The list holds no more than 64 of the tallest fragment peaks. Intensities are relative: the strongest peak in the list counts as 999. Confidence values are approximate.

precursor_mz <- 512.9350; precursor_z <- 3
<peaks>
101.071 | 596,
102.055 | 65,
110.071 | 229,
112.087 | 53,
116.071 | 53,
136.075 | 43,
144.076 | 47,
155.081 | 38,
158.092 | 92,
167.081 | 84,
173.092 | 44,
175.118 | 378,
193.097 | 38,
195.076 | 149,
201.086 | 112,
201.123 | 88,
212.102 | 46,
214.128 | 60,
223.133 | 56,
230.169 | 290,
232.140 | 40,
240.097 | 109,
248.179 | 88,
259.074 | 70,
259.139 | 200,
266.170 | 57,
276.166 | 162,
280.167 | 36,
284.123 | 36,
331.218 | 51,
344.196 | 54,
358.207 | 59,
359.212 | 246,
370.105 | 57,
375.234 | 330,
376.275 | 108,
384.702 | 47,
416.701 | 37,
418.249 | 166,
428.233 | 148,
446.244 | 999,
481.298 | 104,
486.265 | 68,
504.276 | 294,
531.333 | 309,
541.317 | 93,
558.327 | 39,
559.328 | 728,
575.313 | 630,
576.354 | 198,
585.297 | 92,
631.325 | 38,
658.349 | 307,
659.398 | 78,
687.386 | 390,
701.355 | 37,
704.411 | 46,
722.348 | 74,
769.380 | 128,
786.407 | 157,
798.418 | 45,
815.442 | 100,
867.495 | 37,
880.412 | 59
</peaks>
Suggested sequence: (tmt)-ESLQQM(ox)AEVTR
How sure: confident
Other contenders: none found
Chemical formula: C60[13C]4H110N17[15N]O23S
Intensity explained: 75%
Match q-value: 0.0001
Organism: Homo sapiens
Residues whose order the peaks leave open: none
Peak assignments:
- y1, 175.118
- y2, 276.166
- y3, 375.234
- y4, 504.276
- y5, 575.313
- y6, 722.348
- b1, 359.212
- b2, 446.244
- b3, 559.328
- b4, 687.386
- b5, 815.442
- y1-17, 158.092
- y2-17, 259.139
- y3-17, 358.207
- y4-18, 486.265
- y6-64, 658.349
- y7-64, 786.407
- y7-18^2, 416.701
- b2-18, 428.233
- b3-18, 541.317
- b5-17, 798.418
- a1, 331.218
- a2, 418.249
- a3, 531.333
- int(AE-28), 173.092
- int(AE), 201.086
- int(SL), 201.123
- imm. Q, 101.071
- imm. E, 102.055
- imm. R-17, 112.087
- cleaved tag, 230.169

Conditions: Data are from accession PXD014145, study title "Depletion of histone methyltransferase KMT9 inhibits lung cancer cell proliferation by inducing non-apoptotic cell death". Species: Homo sapiens. The sample: strain: A549; material: cells; time: 3 days after transfection; medium: DMEM with 10% fetal calf serum; mixed conditions: siControl and siKMT9alpha knock-down, 4 replicates each. Enzyme: trypsin. The instrument in this experiment was Q Exactive; ions were fragmented by HCD.